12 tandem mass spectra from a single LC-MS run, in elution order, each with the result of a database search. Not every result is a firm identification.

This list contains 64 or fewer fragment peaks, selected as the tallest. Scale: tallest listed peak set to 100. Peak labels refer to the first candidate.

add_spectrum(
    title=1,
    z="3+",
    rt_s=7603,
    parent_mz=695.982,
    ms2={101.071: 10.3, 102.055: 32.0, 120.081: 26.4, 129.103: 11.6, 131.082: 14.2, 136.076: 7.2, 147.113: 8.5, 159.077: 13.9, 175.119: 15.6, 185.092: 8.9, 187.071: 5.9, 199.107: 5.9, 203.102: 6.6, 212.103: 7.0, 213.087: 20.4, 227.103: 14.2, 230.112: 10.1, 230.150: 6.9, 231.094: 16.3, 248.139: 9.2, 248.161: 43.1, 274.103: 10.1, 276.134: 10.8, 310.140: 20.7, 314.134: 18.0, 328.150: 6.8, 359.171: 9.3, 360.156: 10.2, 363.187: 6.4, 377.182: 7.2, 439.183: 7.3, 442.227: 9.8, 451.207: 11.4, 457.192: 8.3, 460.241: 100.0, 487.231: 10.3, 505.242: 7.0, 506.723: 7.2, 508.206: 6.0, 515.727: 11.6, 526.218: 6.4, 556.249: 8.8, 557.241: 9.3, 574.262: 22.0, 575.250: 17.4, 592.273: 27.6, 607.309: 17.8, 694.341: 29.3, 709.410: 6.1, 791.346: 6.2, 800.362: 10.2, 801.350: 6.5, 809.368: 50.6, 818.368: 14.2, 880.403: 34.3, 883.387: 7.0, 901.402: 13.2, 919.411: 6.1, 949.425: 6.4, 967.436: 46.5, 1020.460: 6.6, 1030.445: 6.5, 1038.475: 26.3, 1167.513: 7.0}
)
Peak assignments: 147.113 = y1; 248.161 = y2; 363.187 = y3; 460.241 = y4; 607.309 = y5; 694.341 = y6; 809.368 = y7; 880.403 = y8; 967.436 = y9; 1038.475 = y10; 1167.513 = y11; 791.346 = y15 2+; 276.134 = b2; 377.182 = b3; 505.242 = b4; 592.273 = b5; 818.368 = b7; 919.411 = b8; 129.103 = y1-H2O; 230.150 = y2-H2O; 442.227 = y4-H2O; 949.425 = y9-H2O; 1020.460 = y10-H2O; 359.171 = b3-H2O; 360.156 = b3-NH3; 487.231 = b4-H2O; 574.262 = b5-H2O; 575.250 = b5-NH3; 800.362 = b7-H2O; 801.350 = b7-NH3; 901.402 = b8-H2O; 1030.445 = b9-H2O; 101.071 = a1; 248.139 = a2; 131.082 = internal AS-CO; 159.077 = internal AS; 185.092 = internal SP; 187.071 = internal AD; 199.107 = internal PE-CO; 212.103 = internal TQ-H2O; 213.087 = internal PD; 227.103 = internal PE; 230.112 = internal TQ; 274.103 = internal SAD; 310.140 = internal PET-H2O; 314.134 = internal SPE; 328.150 = internal PET; 457.192 = internal PETE; 102.055 = immonium E; 120.081 = immonium F
Top hit: QFTQSPETEASADSFPDTK (confidence 0.99)
Share of listed intensity explained: 87%; Cleavages seen: 16 of 18; From protein: Synemin (SYNM, O15061); Location: 649-667

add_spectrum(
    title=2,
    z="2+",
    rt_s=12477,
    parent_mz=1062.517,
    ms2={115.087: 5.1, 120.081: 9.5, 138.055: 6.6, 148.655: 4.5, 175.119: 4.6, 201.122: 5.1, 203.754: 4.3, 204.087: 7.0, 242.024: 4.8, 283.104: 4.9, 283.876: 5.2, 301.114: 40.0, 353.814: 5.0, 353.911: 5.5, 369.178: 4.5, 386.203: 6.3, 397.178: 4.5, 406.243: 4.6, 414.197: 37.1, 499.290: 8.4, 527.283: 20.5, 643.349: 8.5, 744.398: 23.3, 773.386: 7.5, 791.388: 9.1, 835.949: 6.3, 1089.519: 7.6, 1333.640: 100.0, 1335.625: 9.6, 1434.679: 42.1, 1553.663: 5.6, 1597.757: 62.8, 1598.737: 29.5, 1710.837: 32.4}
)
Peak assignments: 175.119 = y1; 643.349 = y6; 744.398 = y7; 1089.519 = y10; 1333.640 = y12; 1434.679 = y13; 1597.757 = y14; 1710.837 = y15; 301.114 = b3; 414.197 = b4; 527.283 = b5; 791.388 = b7; 283.104 = b3-H2O; 397.178 = b4-NH3; 773.386 = b7-H2O; 386.203 = a4; 499.290 = a5; 120.081 = immonium F
Top hit: N(deam)GQLIYTPFTEDTPSVGQR (confidence 0.85) or NGQ(deam)LIYTPFTEDTPSVGQR (confidence 0.15)
Too few site-determining ions to place the modification firmly.
Share of listed intensity explained: 79%; Cleavages seen: 9 of 18; From protein: Presenilin-2 (PSEN2, P49810); Location: 116-134

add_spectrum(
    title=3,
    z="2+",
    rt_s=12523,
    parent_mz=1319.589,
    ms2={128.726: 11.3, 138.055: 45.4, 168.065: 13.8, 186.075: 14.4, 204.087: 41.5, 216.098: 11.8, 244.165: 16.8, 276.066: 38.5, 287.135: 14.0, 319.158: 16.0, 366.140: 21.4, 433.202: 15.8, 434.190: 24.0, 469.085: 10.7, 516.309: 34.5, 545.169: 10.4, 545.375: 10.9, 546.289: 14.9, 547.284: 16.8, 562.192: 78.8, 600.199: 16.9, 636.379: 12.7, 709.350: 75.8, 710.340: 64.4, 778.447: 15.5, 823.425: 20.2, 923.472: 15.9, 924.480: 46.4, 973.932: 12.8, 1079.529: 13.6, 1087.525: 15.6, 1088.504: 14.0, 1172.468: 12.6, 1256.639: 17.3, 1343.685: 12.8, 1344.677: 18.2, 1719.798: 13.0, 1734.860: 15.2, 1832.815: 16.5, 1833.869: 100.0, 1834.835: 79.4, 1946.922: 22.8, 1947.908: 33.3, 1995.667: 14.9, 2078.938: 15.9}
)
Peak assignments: 319.158 = y3; 433.202 = y4; 546.289 = y5; 709.350 = y6; 923.472 = y8; 1256.639 = y11; 1343.685 = y12; 276.066 = b2; 562.192 = b5; 545.169 = b5-NH3; 287.135 = internal SQA
Top hit: DC(cam)SQAMLN(deam)GDTTSGLYTIYLNGDK (confidence 0.75) or DC(cam)SQAMLNGDTTSGLYTIYLN(deam)GDK (confidence 0.10)
Too few site-determining ions to place the modification firmly.
From protein: Tenascin (TNC, P24821); Location: 1983-2006

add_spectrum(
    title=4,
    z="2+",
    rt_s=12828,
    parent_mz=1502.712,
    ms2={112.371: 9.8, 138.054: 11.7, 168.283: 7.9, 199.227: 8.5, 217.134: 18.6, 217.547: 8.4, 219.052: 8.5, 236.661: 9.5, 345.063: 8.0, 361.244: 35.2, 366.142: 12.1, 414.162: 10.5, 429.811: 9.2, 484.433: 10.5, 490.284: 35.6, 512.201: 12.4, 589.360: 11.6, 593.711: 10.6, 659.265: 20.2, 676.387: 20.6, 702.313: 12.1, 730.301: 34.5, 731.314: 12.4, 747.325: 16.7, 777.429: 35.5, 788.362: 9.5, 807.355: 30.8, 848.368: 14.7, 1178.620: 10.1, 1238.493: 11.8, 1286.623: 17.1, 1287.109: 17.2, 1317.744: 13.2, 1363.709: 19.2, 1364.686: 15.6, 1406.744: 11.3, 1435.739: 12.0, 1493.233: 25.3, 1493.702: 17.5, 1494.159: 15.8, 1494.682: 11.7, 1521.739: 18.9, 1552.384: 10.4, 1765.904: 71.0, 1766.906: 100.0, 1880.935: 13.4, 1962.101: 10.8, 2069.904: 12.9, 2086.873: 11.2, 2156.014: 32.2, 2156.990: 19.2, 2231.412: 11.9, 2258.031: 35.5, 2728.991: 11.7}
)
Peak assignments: 361.244 = y3; 490.284 = y4; 589.360 = y5; 676.387 = y6; 777.429 = y7; 1178.620 = y11; 1363.709 = y13; 1765.904 = y17; 1880.935 = y18; 2156.014 = y21; 1286.623 = y25 2+; 747.325 = b7; 848.368 = b8; 1238.493 = b12; 414.162 = b4-H2O; 512.201 = b5-NH3; 659.265 = b6-NH3; 730.301 = b7-NH3; 1493.702 = p-NH3 2+; 1766.906 = y17 isotope
Top hit: QSTDPFATSSTDPFSAANNSSITSVETLK selected as M+1 (confidence 0.90)
Share of listed intensity explained: 54%; Cleavages seen: 12 of 28; From protein: Epidermal growth factor receptor substrate 15 (EPS15, P42566); Location: 661-689

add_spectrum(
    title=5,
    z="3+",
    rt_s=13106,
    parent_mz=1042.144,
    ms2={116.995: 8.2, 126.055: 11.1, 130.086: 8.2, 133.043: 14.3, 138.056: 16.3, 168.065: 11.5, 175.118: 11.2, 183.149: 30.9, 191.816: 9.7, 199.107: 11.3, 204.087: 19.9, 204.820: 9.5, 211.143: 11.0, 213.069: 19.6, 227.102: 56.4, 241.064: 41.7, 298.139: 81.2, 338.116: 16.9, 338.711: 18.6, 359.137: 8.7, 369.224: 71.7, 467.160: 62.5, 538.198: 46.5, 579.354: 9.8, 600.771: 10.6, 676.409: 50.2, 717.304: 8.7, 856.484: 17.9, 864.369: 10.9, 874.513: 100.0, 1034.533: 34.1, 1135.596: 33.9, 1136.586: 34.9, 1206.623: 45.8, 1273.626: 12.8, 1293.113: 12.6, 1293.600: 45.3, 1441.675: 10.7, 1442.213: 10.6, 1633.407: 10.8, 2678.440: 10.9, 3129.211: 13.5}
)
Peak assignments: 175.118 = y1; 369.224 = y3; 579.354 = y5; 676.409 = y6; 338.711 = y6 2+; 874.513 = y8; 1034.533 = y9; 1135.596 = y10; 1206.623 = y11; 856.484 = y8-H2O; 133.043 = a1; 298.139 = internal PEA; 359.137 = internal TC(cam)P; 717.304 = internal PIFDED
Top hit: C(cam)PPEAPIFDEDKMQ(deam)C(cam)VATC(cam)PTPPLPPR (confidence 0.65) or C(cam)PPEAPIFDEDKMQC(cam)VATC(cam)PTPPLPPR selected as M+1 (confidence 0.25)
The 1 Da shift has two readings: isotope or deamidation.
From protein: Mucin-5AC (MUC5AC, P98088); Location: 1210-1236

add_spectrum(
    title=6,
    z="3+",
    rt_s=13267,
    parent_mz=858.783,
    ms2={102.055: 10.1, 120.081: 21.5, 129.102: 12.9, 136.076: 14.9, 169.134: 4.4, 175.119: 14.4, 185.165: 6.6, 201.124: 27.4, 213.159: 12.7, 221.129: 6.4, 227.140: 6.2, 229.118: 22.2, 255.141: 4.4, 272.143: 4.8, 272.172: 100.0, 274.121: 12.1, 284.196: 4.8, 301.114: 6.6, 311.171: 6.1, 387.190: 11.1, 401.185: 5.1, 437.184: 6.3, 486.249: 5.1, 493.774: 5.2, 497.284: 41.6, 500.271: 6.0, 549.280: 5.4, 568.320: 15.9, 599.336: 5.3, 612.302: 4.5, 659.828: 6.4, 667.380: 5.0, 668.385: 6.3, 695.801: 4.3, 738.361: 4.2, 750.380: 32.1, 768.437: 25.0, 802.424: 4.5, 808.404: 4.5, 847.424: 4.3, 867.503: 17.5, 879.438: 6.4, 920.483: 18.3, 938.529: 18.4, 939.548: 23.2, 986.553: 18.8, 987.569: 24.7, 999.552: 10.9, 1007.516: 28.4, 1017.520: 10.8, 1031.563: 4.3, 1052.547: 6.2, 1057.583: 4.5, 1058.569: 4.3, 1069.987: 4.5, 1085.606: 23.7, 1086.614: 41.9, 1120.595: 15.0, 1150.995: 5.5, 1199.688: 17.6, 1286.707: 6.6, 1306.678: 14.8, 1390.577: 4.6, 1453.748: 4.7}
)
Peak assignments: 175.119 = y1; 272.172 = y2; 750.380 = y6; 920.483 = y8; 1007.516 = y9; 1120.595 = y10; 213.159 = b2; 284.196 = b3; 1052.547 = b14; 1453.748 = b18; 185.165 = a2; 136.076 = immonium Y
Top hit: VLAAGGLGQGGGGGQSSVLSGISLYDPR selected as M+1 (confidence 0.80) or VLAAGGLGQGGGGGQ(deam)SSVLSGISLYDPR (confidence 0.05)
From protein: Zinc finger CCCH domain-containing protein 4 (ZC3H4, Q9UPT8); Location: 1125-1152

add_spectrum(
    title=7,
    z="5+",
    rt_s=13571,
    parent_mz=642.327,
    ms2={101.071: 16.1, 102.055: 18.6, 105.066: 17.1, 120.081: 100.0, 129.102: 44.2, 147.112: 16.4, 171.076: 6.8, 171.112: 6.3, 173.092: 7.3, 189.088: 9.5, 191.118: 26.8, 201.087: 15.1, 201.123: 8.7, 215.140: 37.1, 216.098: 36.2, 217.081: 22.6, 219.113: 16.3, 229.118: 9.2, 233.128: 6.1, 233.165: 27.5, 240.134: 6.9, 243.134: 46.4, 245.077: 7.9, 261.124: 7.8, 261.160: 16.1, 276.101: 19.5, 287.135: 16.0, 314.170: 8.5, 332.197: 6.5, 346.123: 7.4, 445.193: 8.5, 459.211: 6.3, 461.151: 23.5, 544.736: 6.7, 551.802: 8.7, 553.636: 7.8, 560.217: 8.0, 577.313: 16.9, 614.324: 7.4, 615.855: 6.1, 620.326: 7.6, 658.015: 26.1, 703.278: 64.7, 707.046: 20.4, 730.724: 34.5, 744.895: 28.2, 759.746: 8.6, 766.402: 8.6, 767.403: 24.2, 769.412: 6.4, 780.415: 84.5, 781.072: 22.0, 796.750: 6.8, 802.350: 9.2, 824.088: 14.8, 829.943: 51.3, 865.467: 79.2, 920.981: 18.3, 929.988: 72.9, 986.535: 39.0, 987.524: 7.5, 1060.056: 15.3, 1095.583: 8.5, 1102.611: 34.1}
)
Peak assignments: 147.112 = y1; 769.412 = y6; 1102.611 = y9; 551.802 = y9 2+; 615.855 = y10 2+; 744.895 = y12 2+; 780.415 = y13 2+; 829.943 = y14 2+; 553.636 = y14 3+; 865.467 = y15 2+; 577.313 = y15 3+; 929.988 = y16 2+; 620.326 = y16 3+; 986.535 = y17 2+; 658.015 = y17 3+; 1060.056 = y18 2+; 707.046 = y18 3+; 1095.583 = y19 2+; 730.724 = y19 3+; 243.134 = b2; 459.211 = b4; 703.278 = b6; 802.350 = b7; 129.102 = y1-H2O; 920.981 = y16-H2O 2+; 215.140 = a2; 171.112 = internal AV; 173.092 = internal EA-CO; 189.088 = internal ES-CO; 191.118 = internal AF-CO; 201.087 = internal EA; 216.098 = internal SQ; 217.081 = internal ES; 219.113 = internal AF; 233.128 = internal PY-CO; 233.165 = internal FL-CO; 245.077 = internal ED; 261.124 = internal PY; 261.160 = internal FL; 287.135 = internal SQA; 314.170 = internal LEA; 332.197 = internal AFL; 346.123 = internal ESE; 461.151 = internal SEED; 101.071 = immonium Q; 102.055 = immonium E; 120.081 = immonium F
Top hit: LESEEDVSQAFLEAVAEEKPHVKPYFSK selected as M+1 (confidence 0.90)
Share of listed intensity explained: 86%; Cleavages seen: 16 of 27; From protein: Myosin light chain kinase, smooth muscle (MYLK, Q15746); Location: 1786-1813

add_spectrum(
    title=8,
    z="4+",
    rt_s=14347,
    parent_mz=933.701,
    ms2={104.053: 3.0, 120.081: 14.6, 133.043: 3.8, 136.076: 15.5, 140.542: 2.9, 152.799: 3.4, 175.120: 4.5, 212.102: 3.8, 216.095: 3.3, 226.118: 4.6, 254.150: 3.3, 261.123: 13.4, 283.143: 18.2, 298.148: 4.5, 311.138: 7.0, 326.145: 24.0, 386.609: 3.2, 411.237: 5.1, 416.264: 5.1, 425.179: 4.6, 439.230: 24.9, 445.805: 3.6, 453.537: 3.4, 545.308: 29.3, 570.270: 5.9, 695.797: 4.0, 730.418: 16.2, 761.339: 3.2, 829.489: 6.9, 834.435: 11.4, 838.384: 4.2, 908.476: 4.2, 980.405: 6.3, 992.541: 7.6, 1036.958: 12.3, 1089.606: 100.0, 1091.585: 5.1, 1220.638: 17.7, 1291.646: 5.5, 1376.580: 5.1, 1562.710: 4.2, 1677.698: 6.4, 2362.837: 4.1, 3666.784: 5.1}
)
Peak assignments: 175.120 = y1; 416.264 = y4; 730.418 = y7; 829.489 = y8; 992.541 = y9; 1089.606 = y10; 545.308 = y10 2+; 1220.638 = y11; 311.138 = b2; 425.179 = b3; 1376.580 = b13; 1677.698 = b16; 980.405 = b19 2+; 1036.958 = b20 2+; 283.143 = a2; 212.102 = internal NP; 216.095 = internal SQ; 226.118 = internal PQ; 261.123 = internal PY; 326.145 = internal PNN; 439.230 = internal IPNN; 570.270 = internal PNNLM; 104.053 = immonium M; 120.081 = immonium F; 133.043 = immonium C(cam); 136.076 = immonium Y
Top hit: YFNPTGAHASGC(cam)IGEDPQGIPNNLMPYVSQVAIGR selected as M+1 (confidence 0.65) or YFNPTGAHASGC(cam)IGEDPQGIPN(deam)NLMPYVSQVAIGR (confidence 0.15) or YFNPTGAHASGC(cam)IGEDPQGIPNN(deam)LMPYVSQVAIGR (confidence 0.10)
From protein: UDP-glucose 4-epimerase (GALE, Q14376); Location: 185-219

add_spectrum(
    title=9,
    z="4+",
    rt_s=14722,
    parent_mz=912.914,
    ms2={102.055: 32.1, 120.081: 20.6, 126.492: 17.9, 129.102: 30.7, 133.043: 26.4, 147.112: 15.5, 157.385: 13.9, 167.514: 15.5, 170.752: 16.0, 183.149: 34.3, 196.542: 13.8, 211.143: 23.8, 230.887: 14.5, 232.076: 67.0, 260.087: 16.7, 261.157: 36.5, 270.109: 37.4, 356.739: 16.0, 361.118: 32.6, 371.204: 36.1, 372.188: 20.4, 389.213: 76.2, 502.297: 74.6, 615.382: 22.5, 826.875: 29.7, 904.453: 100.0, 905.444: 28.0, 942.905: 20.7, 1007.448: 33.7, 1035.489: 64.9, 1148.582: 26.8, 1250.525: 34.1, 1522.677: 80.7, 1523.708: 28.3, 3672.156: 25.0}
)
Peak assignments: 147.112 = y1; 261.157 = y2; 389.213 = y3; 502.297 = y4; 615.382 = y5; 904.453 = y7; 1035.489 = y8; 1148.582 = y9; 1522.677 = y13; 232.076 = b2; 361.118 = b3; 942.905 = b16 2+; 1250.525 = b22 2+; 129.102 = y1-H2O; 371.204 = y3-H2O; 372.188 = y3-NH3; 183.149 = internal PI-CO; 211.143 = internal PI; 260.087 = internal DSG; 102.055 = immonium E; 120.081 = immonium F; 133.043 = immonium C(cam)
Top hit: AC(cam)EPIIQNFC(cam)HDVADNQIDSGDLMEC(cam)LIQNK selected as M+1 (confidence 0.90)
Share of listed intensity explained: 76%; Cleavages seen: 12 of 30; From protein: Golgi apparatus protein 1 (GLG1, Q92896); Location: 695-725

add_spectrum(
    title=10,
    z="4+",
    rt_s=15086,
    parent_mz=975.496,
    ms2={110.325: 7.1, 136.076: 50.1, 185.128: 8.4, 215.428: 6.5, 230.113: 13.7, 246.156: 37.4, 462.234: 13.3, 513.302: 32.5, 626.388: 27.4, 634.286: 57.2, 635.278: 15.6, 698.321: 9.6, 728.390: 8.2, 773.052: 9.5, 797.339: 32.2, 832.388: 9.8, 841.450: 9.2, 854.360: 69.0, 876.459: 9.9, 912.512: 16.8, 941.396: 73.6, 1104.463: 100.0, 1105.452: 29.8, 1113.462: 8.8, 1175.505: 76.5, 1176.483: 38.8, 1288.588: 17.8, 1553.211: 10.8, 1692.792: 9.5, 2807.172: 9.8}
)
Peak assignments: 246.156 = y2; 462.234 = y4; 634.286 = y6; 797.339 = y7; 854.360 = y8; 941.396 = y9; 1104.463 = y10; 1175.505 = y11; 1288.588 = y12; 185.128 = b2; 513.302 = b5; 626.388 = b6; 912.512 = b9; 230.113 = internal TQ; 136.076 = immonium Y
Top hit: ALTQVLSQANTGGVQSTLLLNNEGSLLAYSGYGDTDAR selected as M+1 (confidence 0.85)
Share of listed intensity explained: 76%; Cleavages seen: 13 of 37; From protein: Ragulator complex protein LAMTOR2 (LAMTOR2, Q9Y2Q5); Location: 6-43

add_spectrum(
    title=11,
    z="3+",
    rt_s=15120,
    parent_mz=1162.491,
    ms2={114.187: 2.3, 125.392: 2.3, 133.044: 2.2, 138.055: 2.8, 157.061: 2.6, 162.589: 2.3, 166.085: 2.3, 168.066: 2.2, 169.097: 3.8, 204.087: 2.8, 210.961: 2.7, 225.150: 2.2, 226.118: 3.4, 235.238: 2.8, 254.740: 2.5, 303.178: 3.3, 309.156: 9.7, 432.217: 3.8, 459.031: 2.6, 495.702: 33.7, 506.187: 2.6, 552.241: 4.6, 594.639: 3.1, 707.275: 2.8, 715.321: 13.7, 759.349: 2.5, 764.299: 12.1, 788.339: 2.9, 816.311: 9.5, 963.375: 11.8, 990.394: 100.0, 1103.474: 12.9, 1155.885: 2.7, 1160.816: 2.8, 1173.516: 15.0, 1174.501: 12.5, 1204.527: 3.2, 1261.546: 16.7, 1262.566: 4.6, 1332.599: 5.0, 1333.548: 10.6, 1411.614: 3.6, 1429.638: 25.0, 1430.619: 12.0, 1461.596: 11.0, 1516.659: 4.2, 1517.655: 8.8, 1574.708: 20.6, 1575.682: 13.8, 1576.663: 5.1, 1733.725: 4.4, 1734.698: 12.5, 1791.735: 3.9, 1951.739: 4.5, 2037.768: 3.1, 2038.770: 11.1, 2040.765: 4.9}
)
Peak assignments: 303.178 = y3; 432.217 = y4; 707.275 = y6; 764.299 = y7; 990.394 = y9; 495.702 = y9 2+; 1103.474 = y10; 552.241 = y10 2+; 1204.527 = y11; 1261.546 = y12; 1332.599 = y13; 1429.638 = y14; 715.321 = y14 2+; 1516.659 = y15; 1733.725 = y17; 1411.614 = y14-H2O; 1461.596 = b12-H2O; 1574.708 = b13-H2O; 1575.682 = b13-NH3; 788.339 = b13-NH3 2+; 1734.698 = b14-H2O; 1791.735 = b15-H2O; 1951.739 = b16-H2O; 2038.770 = b17-H2O; 133.044 = a1; 169.097 = internal AP; 226.118 = internal APG
Top hit: C(cam)APGYFHFPLC(cam)Q(deam)LC(cam)GC(cam)SPAGTLPEGC(cam)DEAGR (confidence 0.80) or C(cam)APGYFHFPLC(cam)QLC(cam)GC(cam)SPAGTLPEGC(cam)DEAGR selected as M+1 (confidence 0.10)
The 1 Da shift has two readings: isotope or deamidation.
From protein: Laminin subunit alpha-5 (LAMA5, O15230); Location: 574-604

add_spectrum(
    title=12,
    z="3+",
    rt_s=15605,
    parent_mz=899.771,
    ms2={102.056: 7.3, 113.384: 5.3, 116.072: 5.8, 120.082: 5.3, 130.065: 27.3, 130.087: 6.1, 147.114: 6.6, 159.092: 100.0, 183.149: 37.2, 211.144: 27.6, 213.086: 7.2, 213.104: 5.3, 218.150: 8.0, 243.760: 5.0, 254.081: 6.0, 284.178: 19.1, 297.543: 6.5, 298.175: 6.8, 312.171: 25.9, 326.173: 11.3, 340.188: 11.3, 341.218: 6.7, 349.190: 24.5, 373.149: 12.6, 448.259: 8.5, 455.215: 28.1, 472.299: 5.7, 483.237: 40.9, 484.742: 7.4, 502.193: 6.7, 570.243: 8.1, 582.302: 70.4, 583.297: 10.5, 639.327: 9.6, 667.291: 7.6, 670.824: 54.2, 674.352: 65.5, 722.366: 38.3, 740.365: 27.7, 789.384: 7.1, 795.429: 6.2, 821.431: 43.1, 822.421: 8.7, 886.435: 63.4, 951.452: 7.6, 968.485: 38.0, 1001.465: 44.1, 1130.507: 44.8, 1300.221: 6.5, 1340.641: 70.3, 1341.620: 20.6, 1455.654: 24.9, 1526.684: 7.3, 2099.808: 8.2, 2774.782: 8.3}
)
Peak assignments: 147.114 = y1; 218.150 = y2; 349.190 = y3; 448.259 = y4; 674.352 = y6; 789.384 = y7; 886.435 = y8; 1340.641 = y12; 670.824 = y12 2+; 1455.654 = y13; 130.087 = y1-NH3; 326.173 = internal PVE; 373.149 = internal WAD; 455.215 = internal PVEE; 502.193 = internal EWAD; 667.291 = internal PVEEPD; 102.056 = immonium E; 159.092 = immonium W
Top hit: VWGNVVTVEWADPVEEPDPEVMAK selected as M+1 (confidence 0.75) or VWGN(deam)VVTVEWADPVEEPDPEVMAK (confidence 0.15)
The 1 Da shift has two readings: isotope or deamidation.
From protein: Heterogeneous nuclear ribonucleoprotein R (HNRNPR, O43390); Location: 316-339

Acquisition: Organism: Homo sapiens. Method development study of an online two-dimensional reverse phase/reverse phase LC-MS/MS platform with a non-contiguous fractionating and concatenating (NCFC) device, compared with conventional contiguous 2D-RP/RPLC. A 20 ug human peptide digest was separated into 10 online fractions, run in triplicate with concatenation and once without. The protease used was trypsin. Fragmented using HCD.